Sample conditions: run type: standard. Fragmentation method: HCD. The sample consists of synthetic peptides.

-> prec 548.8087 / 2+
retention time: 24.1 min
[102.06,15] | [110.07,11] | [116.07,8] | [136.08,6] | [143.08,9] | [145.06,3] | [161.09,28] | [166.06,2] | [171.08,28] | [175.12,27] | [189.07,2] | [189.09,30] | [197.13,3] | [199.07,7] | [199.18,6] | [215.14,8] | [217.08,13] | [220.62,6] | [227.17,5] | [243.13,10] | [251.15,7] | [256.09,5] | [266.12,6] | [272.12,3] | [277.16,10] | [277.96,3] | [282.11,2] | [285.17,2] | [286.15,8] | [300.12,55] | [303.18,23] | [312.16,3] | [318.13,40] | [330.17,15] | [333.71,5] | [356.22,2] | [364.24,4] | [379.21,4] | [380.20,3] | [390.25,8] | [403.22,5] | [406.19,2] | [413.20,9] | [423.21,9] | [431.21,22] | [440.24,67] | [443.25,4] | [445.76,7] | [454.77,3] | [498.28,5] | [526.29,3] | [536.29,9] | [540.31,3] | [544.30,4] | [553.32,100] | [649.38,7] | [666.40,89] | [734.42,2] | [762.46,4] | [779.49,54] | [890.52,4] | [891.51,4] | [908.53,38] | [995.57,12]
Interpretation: TSELILHQR
Probability correct: 0.99
PTMs: none; Formula: C47H81N15O15; Calculated mass: 1095.6037 Da; Error: -0.7 ppm
Ions assigned:
[102.06,15] [E immonium] | [110.07,11] [H immonium] | [116.07,8] [n/a] | [136.08,6] [n/a] | [143.08,9] [n/a] | [145.06,3] [n/a] | [161.09,28] [a2+] | [166.06,2] [n/a] | [171.08,28] [b2-H2O+] | [175.12,27] [y1+] | [189.07,2] [n/a] | [189.09,30] [b2+] | [197.13,3] [n/a] | [199.07,7] [int SE-H2O] | [199.18,6] [int LI-CO] | [215.14,8] [int EL-CO] | [217.08,13] [int SE] | [220.62,6] [n/a] | [227.17,5] [int LI] | [243.13,10] [int EL] | [251.15,7] [int LH] | [256.09,5] [n/a] | [266.12,6] [int HQ] | [272.12,3] [n/a] | [277.16,10] [y4++] | [277.96,3] [n/a] | [282.11,2] [n/a] | [285.17,2] [y2-H2O+] | [286.15,8] [y2-NH3+] | [300.12,55] [b3-H2O+] | [303.18,23] [y2+] | [312.16,3] [int SEL-H2O] | [318.13,40] [b3+] | [330.17,15] [int SEL] | [333.71,5] [y5++] | [356.22,2] [int ELI] | [364.24,4] [int ILH] | [379.21,4] [int LHQ] | [380.20,3] [n/a] | [390.25,8] [y6++] | [403.22,5] [a4+] | [406.19,2] [n/a] | [413.20,9] [b4-H2O+] | [423.21,9] [y3-NH3+] | [431.21,22] [b4+] | [440.24,67] [y3+] | [443.25,4] [int SELI] | [445.76,7] [y7-H2O++] | [454.77,3] [y7++] | [498.28,5] [y8++] | [526.29,3] [b5-H2O+] | [536.29,9] [y4-NH3+] | [540.31,3] [n/a] | [544.30,4] [b5+] | [553.32,100] [y4+] | [649.38,7] [y5-NH3+] | [666.40,89] [y5+] | [734.42,2] [n/a] | [762.46,4] [y6-NH3+] | [779.49,54] [y6+] | [890.52,4] [y7-H2O+] | [891.51,4] [y7-NH3+] | [908.53,38] [y7+] | [995.57,12] [y8+]